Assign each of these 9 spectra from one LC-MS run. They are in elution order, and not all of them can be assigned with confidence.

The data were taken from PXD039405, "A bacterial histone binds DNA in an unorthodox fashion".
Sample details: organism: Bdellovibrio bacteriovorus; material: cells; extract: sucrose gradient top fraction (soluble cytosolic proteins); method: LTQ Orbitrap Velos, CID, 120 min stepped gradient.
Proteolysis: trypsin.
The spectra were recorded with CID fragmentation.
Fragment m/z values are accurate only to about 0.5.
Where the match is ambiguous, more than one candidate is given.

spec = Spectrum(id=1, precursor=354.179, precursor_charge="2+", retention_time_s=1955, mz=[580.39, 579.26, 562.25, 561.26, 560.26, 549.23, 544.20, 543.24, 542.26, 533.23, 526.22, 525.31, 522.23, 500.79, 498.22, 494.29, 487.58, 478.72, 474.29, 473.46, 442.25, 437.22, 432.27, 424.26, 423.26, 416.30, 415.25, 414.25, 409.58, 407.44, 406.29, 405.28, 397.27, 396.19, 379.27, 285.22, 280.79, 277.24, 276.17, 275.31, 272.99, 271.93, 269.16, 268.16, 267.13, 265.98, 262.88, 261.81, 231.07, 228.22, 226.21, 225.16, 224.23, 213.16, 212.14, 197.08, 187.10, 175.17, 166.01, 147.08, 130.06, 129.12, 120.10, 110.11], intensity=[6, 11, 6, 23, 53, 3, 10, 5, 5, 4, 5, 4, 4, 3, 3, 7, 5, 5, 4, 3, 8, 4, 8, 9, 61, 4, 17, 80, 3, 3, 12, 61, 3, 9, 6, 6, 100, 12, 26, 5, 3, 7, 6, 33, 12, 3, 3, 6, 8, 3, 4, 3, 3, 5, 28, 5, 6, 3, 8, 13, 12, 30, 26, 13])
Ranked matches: unidentified

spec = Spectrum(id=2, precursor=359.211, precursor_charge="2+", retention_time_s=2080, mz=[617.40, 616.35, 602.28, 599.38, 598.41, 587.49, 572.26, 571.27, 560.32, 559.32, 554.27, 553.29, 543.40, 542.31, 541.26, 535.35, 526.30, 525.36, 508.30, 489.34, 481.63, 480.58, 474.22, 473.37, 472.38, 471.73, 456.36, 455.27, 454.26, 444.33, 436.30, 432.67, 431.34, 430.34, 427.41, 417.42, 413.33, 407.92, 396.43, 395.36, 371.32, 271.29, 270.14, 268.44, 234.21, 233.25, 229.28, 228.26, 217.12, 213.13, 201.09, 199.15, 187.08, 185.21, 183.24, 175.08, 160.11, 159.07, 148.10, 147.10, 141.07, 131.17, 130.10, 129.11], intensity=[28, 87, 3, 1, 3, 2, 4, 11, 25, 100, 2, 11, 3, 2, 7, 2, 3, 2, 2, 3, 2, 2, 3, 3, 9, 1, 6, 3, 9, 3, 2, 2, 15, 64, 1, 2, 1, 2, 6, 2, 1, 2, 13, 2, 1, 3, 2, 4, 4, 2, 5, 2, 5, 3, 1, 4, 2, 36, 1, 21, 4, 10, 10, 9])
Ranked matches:
1) TGEALVK, 90%
Explained peaks:
- 147.10: y1
- 430.34: y4
- 559.32: y5
- 616.35: y6
- 159.07: b2
- 472.38: b5
- 571.27: b6
- 129.11: y1-H2O
- 130.10: y1-NH3
- 228.26: y2-H2O
- 541.26: y5-H2O
- 598.41: y6-H2O
- 141.07: b2-H2O
- 270.14: b3-H2O
- 454.26: b5-H2O
- 553.29: b6-H2O
- 131.17: a2
- 431.34: y4 isotope
- 455.27: b5-H2O isotope
- 473.37: b5 isotope
- 554.27: b6-H2O isotope
- 560.32: y5 isotope
- 572.26: b6 isotope
- 617.40: y6 isotope

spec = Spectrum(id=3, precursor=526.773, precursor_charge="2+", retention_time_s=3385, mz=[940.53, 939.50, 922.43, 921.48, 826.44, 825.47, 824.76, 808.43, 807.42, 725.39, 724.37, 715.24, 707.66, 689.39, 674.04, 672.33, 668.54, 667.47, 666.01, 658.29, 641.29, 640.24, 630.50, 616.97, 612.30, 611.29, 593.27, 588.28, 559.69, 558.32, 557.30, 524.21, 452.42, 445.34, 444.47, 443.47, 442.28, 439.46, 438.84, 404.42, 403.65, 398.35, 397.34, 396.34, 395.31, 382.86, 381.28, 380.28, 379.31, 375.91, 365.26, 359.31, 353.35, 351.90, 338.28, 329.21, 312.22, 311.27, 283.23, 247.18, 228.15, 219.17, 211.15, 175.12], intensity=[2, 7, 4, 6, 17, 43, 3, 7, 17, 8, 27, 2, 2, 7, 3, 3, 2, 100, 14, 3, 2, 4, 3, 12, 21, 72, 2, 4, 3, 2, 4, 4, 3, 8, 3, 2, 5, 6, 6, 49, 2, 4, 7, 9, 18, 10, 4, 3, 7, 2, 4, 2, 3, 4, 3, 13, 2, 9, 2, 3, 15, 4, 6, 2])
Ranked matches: none found

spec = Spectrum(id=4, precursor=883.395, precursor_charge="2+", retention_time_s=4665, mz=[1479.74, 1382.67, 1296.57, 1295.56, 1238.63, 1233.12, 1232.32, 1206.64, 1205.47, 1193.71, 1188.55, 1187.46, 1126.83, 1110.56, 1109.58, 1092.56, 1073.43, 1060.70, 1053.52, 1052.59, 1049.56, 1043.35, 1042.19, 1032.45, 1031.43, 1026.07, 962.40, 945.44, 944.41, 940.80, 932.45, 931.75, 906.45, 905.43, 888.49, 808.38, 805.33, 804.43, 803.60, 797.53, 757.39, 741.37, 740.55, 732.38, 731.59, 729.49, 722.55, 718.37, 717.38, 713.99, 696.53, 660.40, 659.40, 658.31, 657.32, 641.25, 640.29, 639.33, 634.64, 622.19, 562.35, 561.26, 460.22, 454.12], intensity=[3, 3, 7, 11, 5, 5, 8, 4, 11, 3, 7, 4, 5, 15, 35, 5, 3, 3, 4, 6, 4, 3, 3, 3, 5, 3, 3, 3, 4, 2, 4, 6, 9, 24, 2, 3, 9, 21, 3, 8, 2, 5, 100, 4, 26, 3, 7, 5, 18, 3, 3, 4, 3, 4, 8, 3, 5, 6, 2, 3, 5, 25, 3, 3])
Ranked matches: none found

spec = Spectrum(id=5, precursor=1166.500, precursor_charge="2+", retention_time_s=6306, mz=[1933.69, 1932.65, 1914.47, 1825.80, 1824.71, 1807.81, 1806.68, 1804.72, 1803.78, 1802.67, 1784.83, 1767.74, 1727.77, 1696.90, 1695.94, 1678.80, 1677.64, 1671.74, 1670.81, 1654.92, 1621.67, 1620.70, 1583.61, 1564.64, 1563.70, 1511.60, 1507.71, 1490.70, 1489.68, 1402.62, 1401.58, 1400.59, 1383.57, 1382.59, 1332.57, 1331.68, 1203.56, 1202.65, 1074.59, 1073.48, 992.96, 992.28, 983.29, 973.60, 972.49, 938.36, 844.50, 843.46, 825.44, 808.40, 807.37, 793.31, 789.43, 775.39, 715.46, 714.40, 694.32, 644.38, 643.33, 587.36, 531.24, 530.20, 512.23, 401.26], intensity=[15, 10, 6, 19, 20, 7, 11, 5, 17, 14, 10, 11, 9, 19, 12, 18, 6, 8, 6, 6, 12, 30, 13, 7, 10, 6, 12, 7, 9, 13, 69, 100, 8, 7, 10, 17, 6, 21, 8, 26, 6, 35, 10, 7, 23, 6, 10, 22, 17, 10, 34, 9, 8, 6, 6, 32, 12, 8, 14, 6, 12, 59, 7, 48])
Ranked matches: unidentified

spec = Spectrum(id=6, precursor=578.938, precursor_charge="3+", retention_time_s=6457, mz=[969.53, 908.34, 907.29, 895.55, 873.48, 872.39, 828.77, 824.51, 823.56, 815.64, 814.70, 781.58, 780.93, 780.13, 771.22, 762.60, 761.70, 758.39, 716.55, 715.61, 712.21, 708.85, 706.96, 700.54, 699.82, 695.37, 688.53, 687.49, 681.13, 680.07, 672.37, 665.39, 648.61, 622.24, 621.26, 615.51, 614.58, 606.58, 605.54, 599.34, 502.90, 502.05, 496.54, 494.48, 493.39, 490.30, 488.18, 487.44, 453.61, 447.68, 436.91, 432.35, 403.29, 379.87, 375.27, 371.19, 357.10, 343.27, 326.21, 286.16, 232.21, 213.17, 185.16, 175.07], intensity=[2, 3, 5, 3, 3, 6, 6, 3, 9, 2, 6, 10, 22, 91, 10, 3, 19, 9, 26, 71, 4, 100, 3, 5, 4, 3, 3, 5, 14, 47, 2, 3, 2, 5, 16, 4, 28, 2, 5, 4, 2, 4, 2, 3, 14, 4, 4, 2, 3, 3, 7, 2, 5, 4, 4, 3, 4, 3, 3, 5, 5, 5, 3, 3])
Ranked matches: none found

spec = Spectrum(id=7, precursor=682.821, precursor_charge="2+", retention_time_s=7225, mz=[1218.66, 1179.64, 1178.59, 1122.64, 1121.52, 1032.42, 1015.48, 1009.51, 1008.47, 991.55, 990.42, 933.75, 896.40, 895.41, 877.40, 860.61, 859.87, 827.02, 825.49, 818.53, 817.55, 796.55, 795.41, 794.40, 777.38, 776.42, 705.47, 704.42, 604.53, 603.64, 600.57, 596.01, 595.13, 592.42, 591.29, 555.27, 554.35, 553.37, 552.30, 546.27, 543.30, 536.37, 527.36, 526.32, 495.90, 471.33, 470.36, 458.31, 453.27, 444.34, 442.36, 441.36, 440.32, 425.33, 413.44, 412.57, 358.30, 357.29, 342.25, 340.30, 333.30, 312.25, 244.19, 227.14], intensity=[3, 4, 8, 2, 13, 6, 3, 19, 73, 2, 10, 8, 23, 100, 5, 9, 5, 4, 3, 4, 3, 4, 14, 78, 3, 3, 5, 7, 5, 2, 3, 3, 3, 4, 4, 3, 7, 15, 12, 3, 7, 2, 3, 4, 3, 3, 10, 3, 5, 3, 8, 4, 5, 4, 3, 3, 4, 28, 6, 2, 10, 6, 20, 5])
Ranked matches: no reliable match

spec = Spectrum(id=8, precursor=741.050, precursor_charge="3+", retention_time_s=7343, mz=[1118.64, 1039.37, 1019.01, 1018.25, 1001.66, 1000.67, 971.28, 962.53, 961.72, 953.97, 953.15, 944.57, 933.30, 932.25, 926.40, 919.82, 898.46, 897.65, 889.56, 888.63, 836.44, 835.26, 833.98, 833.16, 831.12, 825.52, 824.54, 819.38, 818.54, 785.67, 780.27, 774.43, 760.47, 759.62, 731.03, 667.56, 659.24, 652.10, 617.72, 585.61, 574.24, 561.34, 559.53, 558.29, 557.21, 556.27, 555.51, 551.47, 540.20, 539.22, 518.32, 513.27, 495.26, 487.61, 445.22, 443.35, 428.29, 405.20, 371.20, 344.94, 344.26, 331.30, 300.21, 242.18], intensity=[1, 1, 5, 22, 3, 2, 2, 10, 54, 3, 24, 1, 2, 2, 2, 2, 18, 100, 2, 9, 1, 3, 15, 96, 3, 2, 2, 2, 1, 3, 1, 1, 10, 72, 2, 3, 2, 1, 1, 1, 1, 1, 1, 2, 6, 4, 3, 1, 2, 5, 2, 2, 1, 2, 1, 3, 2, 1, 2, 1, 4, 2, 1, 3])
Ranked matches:
1) SVIQEFGPEFLTADGALDRR, 98%
Explained peaks:
- 331.30: y2
- 344.26: y6++
- 731.03: y13++
- 759.62: y14++
- 833.16: y15++
- 897.65: y16++
- 961.72: y17++
- 1018.25: y18++
- 557.21: b5
- 539.22: b5-H2O
- 888.63: b17++ or y16-H2O++
- 558.29: b5 isotope

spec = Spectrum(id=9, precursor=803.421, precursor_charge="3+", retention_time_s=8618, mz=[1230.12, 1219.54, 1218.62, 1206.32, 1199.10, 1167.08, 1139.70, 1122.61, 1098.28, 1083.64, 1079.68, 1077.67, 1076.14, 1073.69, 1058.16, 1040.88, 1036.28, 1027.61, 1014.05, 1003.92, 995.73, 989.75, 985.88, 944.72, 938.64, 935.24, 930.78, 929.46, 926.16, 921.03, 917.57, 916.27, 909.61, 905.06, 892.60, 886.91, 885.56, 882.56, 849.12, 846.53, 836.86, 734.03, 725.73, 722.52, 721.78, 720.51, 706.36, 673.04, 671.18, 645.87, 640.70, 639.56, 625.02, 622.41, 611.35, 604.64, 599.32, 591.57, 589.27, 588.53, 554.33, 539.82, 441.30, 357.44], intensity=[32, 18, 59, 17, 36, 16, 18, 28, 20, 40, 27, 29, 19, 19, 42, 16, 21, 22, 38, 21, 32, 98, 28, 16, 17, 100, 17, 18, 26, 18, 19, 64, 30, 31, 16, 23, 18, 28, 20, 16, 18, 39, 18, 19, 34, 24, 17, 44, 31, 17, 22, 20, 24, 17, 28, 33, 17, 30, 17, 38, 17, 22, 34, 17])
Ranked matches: no reliable match